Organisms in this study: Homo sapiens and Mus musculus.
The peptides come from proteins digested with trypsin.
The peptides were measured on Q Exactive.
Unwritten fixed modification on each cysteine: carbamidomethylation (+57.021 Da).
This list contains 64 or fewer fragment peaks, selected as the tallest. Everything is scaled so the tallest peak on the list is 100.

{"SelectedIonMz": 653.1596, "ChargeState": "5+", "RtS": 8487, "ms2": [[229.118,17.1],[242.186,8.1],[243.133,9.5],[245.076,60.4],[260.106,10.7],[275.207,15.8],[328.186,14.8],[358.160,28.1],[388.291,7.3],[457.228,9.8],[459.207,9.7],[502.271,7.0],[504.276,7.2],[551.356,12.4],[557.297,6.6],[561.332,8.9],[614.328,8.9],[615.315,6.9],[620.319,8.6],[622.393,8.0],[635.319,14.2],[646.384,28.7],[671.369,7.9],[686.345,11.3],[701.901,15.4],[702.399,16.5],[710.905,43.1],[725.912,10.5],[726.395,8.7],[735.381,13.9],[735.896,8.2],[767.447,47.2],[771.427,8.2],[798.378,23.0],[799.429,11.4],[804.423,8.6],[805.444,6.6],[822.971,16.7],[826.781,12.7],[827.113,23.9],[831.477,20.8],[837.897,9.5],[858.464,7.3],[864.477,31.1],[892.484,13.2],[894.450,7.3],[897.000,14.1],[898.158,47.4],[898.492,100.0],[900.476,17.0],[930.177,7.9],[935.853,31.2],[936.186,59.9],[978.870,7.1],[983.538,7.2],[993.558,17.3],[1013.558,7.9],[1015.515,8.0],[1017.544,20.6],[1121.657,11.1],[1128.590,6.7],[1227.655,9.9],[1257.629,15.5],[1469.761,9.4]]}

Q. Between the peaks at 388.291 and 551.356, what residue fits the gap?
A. The step is 163.065; tyrosine (Y) has residue mass 163.063 and matches it.

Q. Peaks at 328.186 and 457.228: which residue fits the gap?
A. The observed gap, 129.042, agrees with the residue mass of glutamate (E), 129.043.

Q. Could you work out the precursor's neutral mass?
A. 3260.762 Da [(m/z − 1.00728) × 5].

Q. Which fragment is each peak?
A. 229.118 -> internal LD | 242.186 -> internal LK | 243.133 -> internal EL | 245.076 -> internal DE | 260.106 -> internal MQ | 275.207 -> y2 | 328.186 -> b3 | 358.160 -> internal LDE | 388.291 -> y3 | 457.228 -> b4 | 459.207 -> internal DELT | 551.356 -> y4 | 561.332 -> y9²⁺ | 614.328 -> b11²⁺ | 622.393 -> y5 | 646.384 -> y11²⁺ | 701.901 -> y12-H2O²⁺ | 702.399 -> y12-NH3²⁺ | 710.905 -> y12²⁺ | 726.395 -> b13-H2O²⁺ | 767.447 -> y13²⁺ | 822.971 -> y14-NH3²⁺ | 826.781 -> y21³⁺ | 827.113 -> y21³⁺ iso1 | 831.477 -> y14²⁺ | 864.477 -> y22³⁺ | 897.000 -> y15²⁺ | 898.158 -> y23³⁺ | 898.492 -> y23³⁺ iso1 | 935.853 -> y24³⁺ | 936.186 -> y24³⁺ iso1 | 978.870 -> y25³⁺ | 993.558 -> y8 | 1121.657 -> y9 | 1227.655 -> b11

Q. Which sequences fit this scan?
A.
1. VLDELTLARTDLEMQIEGLKEELAYLKK - 99%

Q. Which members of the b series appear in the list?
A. b3, b4 and b11.

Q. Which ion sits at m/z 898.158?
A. Ion: y23³⁺. m/z: 898.158. Corresponds to the last 23 residues (TLARTDLEMQIEGLKEELAYLKK), charge 3+.

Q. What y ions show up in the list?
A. y2, y3, y4, y5, y8, y9, y11, y12, y13, y14, y15, y21, y22, y23, y24 and y25.

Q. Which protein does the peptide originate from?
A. Keratin, type I cytoskeletal 19 (KRT19, P08727, Homo sapiens), residues 189 to 216.